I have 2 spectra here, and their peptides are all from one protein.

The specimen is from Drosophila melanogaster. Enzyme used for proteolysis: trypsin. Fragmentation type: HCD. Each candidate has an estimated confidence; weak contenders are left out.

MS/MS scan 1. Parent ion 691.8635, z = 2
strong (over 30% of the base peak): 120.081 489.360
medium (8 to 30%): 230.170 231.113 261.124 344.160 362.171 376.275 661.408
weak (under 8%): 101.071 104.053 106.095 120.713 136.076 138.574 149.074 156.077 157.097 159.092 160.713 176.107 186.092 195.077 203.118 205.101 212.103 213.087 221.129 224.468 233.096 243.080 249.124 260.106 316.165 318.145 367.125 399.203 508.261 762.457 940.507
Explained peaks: y1 +K[+229.1629] (376.28); y2 +L (489.36); y4 +GD (661.41); y5 +T (762.46); b2 +[+42.0106]-AF (261.12); b3 +T (362.17); b3-H2O (344.16); internal TM-CO (205.10); internal FT-CO (221.13); internal FT-H2O (231.11); internal TM (233.10); internal FT (249.12); internal MQ (260.11); Imm-Q (101.07); Imm-M (104.05); Imm-F (120.08); intact tag (230.17)
Candidate: [+42.0106]-AFTMQTGDLK[+229.1629] (confidence 99%)

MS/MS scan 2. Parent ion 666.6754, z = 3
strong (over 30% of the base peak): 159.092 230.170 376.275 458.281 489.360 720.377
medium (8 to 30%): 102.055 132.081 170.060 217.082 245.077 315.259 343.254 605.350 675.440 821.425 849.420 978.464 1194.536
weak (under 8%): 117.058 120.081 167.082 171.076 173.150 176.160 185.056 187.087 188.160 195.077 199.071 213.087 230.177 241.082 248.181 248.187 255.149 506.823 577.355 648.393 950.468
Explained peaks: y1 +K[+229.1629] (376.28); y2 +L (489.36); y3 +W (675.44); b1 +[+229.1629]-L (343.25); b2 +D (458.28); b3 +F (605.35); b4 +D (720.38); b5 +E (849.42); b6 +E (978.46); b8 +TD (1194.54); a1 (315.26); a3 (577.36); a5 (821.43); a6 (950.47); internal TD-H2O (199.07); internal TD (217.08); internal DE (245.08); Imm-E (102.06); Imm-F (120.08); Imm-W (159.09); intact tag (230.17)
Candidate: [+229.1629]-LDFDEETDEWLK[+229.1629] (confidence 99%)

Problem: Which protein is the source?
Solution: Hsc70-interacting protein 2 (HIP-R, Q86DS1).

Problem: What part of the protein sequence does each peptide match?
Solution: AFTMQTGDLK (2-11), LDFDEETDEWLK (223-234).

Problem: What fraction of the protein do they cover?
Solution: 6% coverage, from 22 of 377 residues.